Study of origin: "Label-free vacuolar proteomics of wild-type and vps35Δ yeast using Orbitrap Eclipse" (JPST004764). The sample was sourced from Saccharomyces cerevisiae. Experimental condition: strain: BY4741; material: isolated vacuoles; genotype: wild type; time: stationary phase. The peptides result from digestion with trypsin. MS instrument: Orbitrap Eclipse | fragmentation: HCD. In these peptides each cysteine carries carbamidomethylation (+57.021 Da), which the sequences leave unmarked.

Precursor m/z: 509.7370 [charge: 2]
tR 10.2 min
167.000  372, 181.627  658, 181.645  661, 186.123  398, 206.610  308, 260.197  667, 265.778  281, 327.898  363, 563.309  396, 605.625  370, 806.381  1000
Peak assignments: 260.197 = y2 +LK, 563.309 = y5 +TSD, 806.381 = y7 +NE
Proposed sequence: DPNETSDLK (80%); else something unlisted (20%)